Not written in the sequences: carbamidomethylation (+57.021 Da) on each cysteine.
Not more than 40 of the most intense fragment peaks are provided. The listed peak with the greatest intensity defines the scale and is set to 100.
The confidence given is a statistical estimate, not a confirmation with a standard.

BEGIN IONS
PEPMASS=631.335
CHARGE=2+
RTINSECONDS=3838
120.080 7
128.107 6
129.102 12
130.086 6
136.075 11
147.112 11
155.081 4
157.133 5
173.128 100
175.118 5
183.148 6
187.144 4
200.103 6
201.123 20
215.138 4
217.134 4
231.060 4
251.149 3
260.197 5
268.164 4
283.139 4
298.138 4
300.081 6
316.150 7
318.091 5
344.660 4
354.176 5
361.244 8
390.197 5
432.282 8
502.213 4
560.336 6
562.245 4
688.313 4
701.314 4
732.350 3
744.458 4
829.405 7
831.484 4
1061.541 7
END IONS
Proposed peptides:
1) SLDDSLAQATIK: confident
Monoisotopic mass: 1260.6561 Da
Bond coverage: 9 of 11
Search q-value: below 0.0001
Protein: Cell division protein FtsX (ftsX, B4EX06)
Precursor neutral mass: 1260.655 Da
Order not fixed by the main ion series: S1-L2, L6-A7
Peaks accounted for:
| m/z | ion |
|---|---|
| 173.13 | a2 |
| 201.12 | b2 |
| 129.10 | y1-H2O |
| 147.11 | y1 |
| 361.24 | y3 |
| 432.28 | y4 |
| 316.15 | b3 |
| 1061.54 | y10 |
| 560.34 | y5 |
| 130.09 | y1-NH3 |
| 200.10 | int AQ |
| 300.08 | int DDS-H2O |
| 318.09 | int DDS |
| 260.20 | y2 |
| 831.48 | y8 |
| 187.14 | int TI-CO |
| 298.14 | b3-H2O |
| 744.46 | y7 |
| 231.06 | int DD |
| 215.14 | int TI |

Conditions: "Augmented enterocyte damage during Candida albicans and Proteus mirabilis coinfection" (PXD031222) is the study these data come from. The study covers Candida albicans and Proteus mirabilis HI4320. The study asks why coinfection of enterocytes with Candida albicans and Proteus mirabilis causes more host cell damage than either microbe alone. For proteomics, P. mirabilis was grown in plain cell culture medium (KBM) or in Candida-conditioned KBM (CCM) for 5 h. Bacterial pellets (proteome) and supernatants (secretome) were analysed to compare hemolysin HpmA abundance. Conditions of this sample: strain: HI4320; medium: KBM cell culture medium; treatment: none (unconditioned medium); time: 5 h. Proteins were digested with trypsin. For these measurements the instrument was Q Exactive HF.